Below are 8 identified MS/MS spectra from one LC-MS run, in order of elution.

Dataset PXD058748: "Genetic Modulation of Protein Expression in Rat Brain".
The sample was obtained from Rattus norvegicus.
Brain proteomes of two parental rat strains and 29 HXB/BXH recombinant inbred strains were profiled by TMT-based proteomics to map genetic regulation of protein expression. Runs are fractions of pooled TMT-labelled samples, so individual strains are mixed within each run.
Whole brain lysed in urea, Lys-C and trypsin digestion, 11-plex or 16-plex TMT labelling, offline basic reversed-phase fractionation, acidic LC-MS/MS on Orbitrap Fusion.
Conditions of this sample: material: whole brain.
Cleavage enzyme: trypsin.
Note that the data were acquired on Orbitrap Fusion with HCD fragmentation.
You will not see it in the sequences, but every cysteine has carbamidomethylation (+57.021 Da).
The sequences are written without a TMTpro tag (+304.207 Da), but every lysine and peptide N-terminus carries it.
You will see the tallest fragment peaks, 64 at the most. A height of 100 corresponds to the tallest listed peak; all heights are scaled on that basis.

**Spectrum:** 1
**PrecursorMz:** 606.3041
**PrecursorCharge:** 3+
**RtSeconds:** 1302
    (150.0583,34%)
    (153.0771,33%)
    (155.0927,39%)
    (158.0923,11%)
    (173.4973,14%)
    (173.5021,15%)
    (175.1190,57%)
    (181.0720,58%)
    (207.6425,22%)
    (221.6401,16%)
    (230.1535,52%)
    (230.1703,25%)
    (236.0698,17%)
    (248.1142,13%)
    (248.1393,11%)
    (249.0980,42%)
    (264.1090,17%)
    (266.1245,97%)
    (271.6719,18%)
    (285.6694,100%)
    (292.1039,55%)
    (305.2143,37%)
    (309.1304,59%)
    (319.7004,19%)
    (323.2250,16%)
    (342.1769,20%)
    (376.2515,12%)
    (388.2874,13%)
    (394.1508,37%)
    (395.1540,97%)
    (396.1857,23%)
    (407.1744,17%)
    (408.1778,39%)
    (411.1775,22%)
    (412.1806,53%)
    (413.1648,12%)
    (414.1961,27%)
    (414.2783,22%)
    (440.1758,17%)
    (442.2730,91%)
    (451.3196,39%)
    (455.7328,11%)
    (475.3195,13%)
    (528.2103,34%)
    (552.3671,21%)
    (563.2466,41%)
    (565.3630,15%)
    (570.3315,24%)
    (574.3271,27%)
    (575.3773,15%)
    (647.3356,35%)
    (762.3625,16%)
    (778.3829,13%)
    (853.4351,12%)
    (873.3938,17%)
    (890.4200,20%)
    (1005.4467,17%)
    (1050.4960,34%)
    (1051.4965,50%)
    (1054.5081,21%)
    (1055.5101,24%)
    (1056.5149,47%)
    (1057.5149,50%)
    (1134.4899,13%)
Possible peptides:
  HQLEDQDTEIER: 0.99
Modifications: only the fixed ones
Molecular formula: C69[13C]7H122N20[15N]2O29
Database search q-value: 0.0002
Fragment matches:
- y1+, 175.1190
- y5+, 647.3356
- y6+, 762.3625
- y7+, 890.4200
- y8+, 1005.4467
- y9+, 1134.4899
- b1+, 442.2730
- b1++, 221.6401
- b2+, 570.3315
- b2++, 285.6694
- y1-NH3+, 158.0923
- y7-NH3+, 873.3938
- b5-NH3++, 455.7328
- a1+, 414.2783
- cleaved tag, 305.2143

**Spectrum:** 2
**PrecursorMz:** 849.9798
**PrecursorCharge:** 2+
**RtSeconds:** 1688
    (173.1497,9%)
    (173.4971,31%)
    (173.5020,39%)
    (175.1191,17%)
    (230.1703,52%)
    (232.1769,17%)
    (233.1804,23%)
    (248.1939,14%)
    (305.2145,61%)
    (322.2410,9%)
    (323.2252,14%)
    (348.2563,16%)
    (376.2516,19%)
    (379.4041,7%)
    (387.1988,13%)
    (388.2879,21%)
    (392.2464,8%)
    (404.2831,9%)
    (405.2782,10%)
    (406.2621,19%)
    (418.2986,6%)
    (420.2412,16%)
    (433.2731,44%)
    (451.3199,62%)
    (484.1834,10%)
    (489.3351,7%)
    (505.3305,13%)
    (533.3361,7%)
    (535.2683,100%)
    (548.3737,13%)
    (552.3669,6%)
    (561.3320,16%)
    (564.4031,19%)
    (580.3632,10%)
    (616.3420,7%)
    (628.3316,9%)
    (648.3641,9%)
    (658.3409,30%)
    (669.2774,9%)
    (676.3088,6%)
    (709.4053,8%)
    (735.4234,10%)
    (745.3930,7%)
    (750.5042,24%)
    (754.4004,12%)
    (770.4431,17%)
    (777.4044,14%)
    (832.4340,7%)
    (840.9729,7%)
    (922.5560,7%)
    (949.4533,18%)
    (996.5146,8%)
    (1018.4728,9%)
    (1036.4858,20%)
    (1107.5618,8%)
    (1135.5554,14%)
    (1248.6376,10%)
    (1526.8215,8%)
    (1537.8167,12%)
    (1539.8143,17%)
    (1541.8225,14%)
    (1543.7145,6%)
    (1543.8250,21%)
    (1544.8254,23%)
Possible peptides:
  QQSEGDSVIK: 0.99
Modifications: only the fixed ones
Molecular formula: C60[13C]14H125N15[15N]4O25
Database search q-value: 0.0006
Fragment matches:
- y1+, 451.3199
- y2+, 564.4031
- y4+, 750.5042
- y6+, 922.5560
- b1+, 433.2731
- b2+, 561.3320
- b3+, 648.3641
- b4+, 777.4044
- b6+, 949.4533
- b7+, 1036.4858
- b8+, 1135.5554
- b9+, 1248.6376
- b7-H2O+, 1018.4728
- a1+, 405.2782
- a2+, 533.3361
- a8+, 1107.5618
- p-H2O++, 840.9729
- cleaved tag, 305.2145

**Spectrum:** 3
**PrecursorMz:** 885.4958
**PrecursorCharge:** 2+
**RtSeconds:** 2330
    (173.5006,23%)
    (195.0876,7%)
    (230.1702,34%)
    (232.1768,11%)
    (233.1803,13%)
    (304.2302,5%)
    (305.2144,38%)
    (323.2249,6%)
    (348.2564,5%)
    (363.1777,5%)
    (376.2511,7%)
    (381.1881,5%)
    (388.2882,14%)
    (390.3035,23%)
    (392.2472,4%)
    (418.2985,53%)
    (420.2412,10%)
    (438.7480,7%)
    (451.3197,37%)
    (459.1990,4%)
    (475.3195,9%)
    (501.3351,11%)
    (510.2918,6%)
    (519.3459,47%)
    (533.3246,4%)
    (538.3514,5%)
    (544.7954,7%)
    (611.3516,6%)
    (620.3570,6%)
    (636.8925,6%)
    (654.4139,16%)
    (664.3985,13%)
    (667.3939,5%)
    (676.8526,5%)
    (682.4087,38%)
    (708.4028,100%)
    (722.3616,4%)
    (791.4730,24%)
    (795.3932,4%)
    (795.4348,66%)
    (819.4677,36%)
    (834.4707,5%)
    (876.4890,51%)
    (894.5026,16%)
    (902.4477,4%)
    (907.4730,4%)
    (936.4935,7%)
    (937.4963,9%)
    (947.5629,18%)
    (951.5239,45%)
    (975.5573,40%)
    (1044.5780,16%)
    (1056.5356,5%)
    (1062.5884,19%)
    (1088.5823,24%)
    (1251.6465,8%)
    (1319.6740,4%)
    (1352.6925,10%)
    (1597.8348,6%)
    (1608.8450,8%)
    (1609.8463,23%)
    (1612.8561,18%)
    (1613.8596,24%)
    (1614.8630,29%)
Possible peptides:
  LTYHGVSPCK: 0.99
Modifications: only the fixed ones
Molecular formula: C67[13C]14H130N16[15N]4O21S
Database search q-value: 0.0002
Fragment matches:
- y1+, 451.3197
- y2+, 611.3516
- y3+, 708.4028
- y4+, 795.4348
- y5+, 894.5026
- y6+, 951.5239
- y7+, 1088.5823
- y7++, 544.7954
- y8+, 1251.6465
- y9+, 1352.6925
- y9++, 676.8526
- b1+, 418.2985
- b2+, 519.3459
- b3+, 682.4087
- b4+, 819.4677
- b5+, 876.4890
- b5++, 438.7480
- b6+, 975.5573
- b7+, 1062.5884
- b9+, 1319.6740
- b2-H2O+, 501.3351
- b3-H2O+, 664.3985
- b7-H2O+, 1044.5780
- a1+, 390.3035
- a3+, 654.4139
- a4+, 791.4730
- a6+, 947.5629
- int(HG), 195.0876
- int(HGVS), 381.1881
- int(TYHG), 459.1990
- cleaved tag, 305.2144

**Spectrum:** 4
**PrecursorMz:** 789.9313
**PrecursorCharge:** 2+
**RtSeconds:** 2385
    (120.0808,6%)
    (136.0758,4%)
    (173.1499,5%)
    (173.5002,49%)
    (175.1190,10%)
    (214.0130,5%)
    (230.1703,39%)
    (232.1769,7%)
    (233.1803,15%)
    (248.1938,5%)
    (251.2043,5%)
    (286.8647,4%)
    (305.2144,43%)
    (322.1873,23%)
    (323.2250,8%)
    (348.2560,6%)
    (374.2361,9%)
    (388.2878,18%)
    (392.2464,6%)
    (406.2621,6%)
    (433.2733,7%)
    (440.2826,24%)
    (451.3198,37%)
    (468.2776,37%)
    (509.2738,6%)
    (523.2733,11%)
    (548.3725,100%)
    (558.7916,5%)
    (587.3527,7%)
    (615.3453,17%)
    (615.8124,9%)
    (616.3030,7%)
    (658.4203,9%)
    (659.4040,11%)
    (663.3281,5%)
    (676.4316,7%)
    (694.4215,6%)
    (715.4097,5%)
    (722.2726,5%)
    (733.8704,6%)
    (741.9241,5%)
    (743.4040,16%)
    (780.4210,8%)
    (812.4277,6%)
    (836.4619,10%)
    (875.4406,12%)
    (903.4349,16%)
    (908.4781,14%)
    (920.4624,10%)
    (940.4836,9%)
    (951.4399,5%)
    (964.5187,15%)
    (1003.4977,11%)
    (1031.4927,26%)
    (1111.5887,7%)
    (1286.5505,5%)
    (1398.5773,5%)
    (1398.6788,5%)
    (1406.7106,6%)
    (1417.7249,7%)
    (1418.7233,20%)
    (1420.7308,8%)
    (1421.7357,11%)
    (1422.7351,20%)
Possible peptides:
  YFQCQPK: 0.99
Modifications: only the fixed ones
Molecular formula: C60[13C]14H113N13[15N]4O18S
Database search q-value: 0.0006
Fragment matches:
- y1+, 451.3198
- y2+, 548.3725
- y3+, 676.4316
- y4+, 836.4619
- y5+, 964.5187
- y6+, 1111.5887
- b1+, 468.2776
- b2+, 615.3453
- b3+, 743.4040
- b4+, 903.4349
- b5+, 1031.4927
- y3-H2O+, 658.4203
- y3-NH3+, 659.4040
- a1+, 440.2826
- a2+, 587.3527
- a3+, 715.4097
- a4+, 875.4406
- a5+, 1003.4977
- imm. F, 120.0808
- imm. Y, 136.0758
- cleaved tag, 305.2144

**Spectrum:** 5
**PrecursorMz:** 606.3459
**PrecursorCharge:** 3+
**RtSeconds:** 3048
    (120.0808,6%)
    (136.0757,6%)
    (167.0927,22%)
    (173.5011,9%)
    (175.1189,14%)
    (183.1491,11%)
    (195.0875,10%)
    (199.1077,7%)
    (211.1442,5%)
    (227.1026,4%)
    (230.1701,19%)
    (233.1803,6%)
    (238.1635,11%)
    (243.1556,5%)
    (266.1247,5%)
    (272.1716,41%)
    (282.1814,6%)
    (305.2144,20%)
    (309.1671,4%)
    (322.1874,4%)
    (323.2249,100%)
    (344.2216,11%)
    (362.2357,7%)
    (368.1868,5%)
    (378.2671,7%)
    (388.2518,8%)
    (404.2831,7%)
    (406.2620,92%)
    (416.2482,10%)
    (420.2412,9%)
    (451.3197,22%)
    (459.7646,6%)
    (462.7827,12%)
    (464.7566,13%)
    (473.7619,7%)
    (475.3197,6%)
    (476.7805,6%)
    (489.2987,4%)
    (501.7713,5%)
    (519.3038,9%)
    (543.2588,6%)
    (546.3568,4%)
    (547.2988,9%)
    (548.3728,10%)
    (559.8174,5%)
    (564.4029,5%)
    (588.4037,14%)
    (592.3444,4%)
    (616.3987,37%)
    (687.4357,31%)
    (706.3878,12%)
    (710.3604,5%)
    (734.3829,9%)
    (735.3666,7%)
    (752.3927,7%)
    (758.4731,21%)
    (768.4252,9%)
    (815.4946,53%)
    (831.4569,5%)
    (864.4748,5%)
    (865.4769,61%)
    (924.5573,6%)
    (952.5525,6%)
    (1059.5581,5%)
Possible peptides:
  GLM(ox)GSVHGLSRNLR: 0.90
Modifications: oxidation on M3
Molecular formula: C70[13C]7H134N24[15N]2O22S
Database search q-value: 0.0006
Protein match: Zinc fingers and homeoboxes protein 3 (Zhx3, A0A0G2K4X5)
Fragment matches:
- y1+, 175.1189
- y8+, 952.5525
- y8++, 476.7805
- b1+, 362.2357
- b2+, 475.3197
- b6+, 865.4769
- b7++, 501.7713
- b8+, 1059.5581
- cleaved tag, 305.2144

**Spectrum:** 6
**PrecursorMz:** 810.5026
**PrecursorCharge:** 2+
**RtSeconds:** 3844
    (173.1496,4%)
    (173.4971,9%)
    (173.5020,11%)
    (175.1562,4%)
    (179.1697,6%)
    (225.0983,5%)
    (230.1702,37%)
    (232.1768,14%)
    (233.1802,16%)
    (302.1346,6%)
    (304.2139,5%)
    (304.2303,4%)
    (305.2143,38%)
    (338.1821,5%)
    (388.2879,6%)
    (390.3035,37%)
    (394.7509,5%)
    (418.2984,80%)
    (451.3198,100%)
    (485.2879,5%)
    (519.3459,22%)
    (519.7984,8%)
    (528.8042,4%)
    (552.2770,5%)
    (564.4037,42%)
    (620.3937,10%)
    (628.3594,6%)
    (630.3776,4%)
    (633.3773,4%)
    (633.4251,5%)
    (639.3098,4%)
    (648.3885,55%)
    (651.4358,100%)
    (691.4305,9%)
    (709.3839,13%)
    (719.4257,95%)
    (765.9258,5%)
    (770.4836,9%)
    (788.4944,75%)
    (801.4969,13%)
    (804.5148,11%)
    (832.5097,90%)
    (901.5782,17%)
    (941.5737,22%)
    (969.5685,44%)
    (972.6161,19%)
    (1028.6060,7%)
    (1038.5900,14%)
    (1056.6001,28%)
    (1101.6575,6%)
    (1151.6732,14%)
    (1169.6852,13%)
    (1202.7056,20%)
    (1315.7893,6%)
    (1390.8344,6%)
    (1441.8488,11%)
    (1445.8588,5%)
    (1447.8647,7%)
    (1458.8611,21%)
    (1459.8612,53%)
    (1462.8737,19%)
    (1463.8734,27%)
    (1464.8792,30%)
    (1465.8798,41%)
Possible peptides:
  ITEALHSIK: 0.99
Modifications: only the fixed ones
Molecular formula: C61[13C]14H128N14[15N]4O20
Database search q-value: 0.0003
Protein match: Carbonic anhydrase 2 (Ca2, P27139)
Fragment matches:
- y1+, 451.3198
- y2+, 564.4037
- y3+, 651.4358
- y4+, 788.4944
- y4++, 394.7509
- y5+, 901.5782
- y6+, 972.6161
- y7+, 1101.6575
- y8+, 1202.7056
- b1+, 418.2984
- b2+, 519.3459
- b3+, 648.3885
- b4+, 719.4257
- b5+, 832.5097
- b6+, 969.5685
- b6++, 485.2879
- b7+, 1056.6001
- b7++, 528.8042
- b8+, 1169.6852
- y3-H2O+, 633.4251
- y4-H2O+, 770.4836
- b3-H2O+, 630.3776
- b7-H2O+, 1038.5900
- b7-H2O++, 519.7984
- b8-H2O+, 1151.6732
- a1+, 390.3035
- a3+, 620.3937
- a4+, 691.4305
- a5+, 804.5148
- a6+, 941.5737
- a7+, 1028.6060
- p-H2O++, 801.4969
- int(HS), 225.0983
- int(TEA), 302.1346
- int(LHS), 338.1821
- cleaved tag, 305.2143

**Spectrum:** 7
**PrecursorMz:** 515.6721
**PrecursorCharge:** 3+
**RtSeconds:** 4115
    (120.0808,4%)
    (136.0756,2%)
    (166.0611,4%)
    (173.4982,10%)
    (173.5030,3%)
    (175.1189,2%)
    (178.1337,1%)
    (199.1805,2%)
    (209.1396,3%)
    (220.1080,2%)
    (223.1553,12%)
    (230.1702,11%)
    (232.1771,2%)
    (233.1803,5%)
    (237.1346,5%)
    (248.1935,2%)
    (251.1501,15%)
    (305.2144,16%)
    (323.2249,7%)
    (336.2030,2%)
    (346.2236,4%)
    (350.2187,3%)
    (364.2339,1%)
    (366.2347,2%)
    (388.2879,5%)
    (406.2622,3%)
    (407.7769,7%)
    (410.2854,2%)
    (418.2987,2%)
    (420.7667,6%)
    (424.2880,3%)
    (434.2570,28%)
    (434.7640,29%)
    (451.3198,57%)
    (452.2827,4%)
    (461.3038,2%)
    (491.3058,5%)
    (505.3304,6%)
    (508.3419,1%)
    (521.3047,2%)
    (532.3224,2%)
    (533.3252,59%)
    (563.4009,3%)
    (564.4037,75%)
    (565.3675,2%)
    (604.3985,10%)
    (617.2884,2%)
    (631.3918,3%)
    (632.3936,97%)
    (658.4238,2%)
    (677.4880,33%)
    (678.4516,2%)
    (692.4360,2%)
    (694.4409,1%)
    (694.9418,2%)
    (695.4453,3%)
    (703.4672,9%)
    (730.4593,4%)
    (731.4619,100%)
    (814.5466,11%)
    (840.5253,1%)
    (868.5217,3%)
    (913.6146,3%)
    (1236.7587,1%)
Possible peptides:
  EVVVHLLK: 0.99
Modifications: only the fixed ones
Molecular formula: C60[13C]14H127N13[15N]4O17
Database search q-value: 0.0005
Protein match: Probable E3 ubiquitin-protein ligase HERC4 (Herc4, Q5PQN1)
Fragment matches:
- y1+, 451.3198
- y2+, 564.4037
- y3+, 677.4880
- y4+, 814.5466
- y4++, 407.7769
- y5+, 913.6146
- b1+, 434.2570
- b2+, 533.3252
- b3+, 632.3936
- b4+, 731.4619
- b5+, 868.5217
- b5++, 434.7640
- b6++, 491.3058
- a1+, 406.2622
- a2+, 505.3304
- a3+, 604.3985
- a4+, 703.4672
- a5+, 840.5253
- int(VH-CO), 209.1396
- int(HL-CO), 223.1553
- int(VH), 237.1346
- int(HL), 251.1501
- int(VVH), 336.2030
- int(VHL), 350.2187
- int(HLL), 364.2339
- cleaved tag, 305.2144

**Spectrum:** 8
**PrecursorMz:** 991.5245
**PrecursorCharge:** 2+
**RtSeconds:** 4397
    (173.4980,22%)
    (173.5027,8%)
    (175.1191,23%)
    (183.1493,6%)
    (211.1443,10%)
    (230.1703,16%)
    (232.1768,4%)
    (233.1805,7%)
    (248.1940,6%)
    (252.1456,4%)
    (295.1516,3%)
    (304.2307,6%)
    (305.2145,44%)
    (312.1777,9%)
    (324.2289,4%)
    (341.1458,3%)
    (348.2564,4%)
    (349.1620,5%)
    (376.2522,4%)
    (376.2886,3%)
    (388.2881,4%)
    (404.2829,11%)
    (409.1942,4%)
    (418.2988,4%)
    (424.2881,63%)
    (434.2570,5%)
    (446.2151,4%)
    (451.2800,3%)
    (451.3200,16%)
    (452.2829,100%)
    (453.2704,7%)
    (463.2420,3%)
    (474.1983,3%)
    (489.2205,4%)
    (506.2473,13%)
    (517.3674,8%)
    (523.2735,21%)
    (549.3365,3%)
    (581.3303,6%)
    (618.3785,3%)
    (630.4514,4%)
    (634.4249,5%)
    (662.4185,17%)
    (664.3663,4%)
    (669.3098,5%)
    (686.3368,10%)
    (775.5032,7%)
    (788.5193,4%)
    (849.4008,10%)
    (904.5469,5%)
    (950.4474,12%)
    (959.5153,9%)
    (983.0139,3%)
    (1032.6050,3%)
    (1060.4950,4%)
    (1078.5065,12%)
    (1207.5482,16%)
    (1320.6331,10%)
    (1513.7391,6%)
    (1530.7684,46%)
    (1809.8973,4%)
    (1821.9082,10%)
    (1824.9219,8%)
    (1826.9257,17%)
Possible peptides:
  FPLIEQTYYPNHR: 0.99
Modifications: only the fixed ones
Molecular formula: C87[13C]7H137N21[15N]2O24
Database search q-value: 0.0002
Protein match: Synapsin-2 (Syn2, Q63537)
Fragment matches:
- y1+, 175.1191
- y2+, 312.1777
- y4+, 523.2735
- y5+, 686.3368
- y6+, 849.4008
- y7+, 950.4474
- y8+, 1078.5065
- y9+, 1207.5482
- y10+, 1320.6331
- y12+, 1530.7684
- b1+, 452.2829
- b2+, 549.3365
- b3+, 662.4185
- b4+, 775.5032
- b5+, 904.5469
- b6+, 1032.6050
- y2-NH3+, 295.1516
- y3-NH3+, 409.1942
- y4-NH3+, 506.2473
- y5-NH3+, 669.3098
- y8-H2O+, 1060.4950
- y12-NH3+, 1513.7391
- a1+, 424.2881
- a3+, 634.4249
- p-NH3++, 983.0139
- int(PL-CO), 183.1493
- int(PL), 211.1443
- int(PLI), 324.2289
- int(PNH), 349.1620
- int(PLIE), 453.2704
- int(PLIEQ), 581.3303
- cleaved tag, 305.2145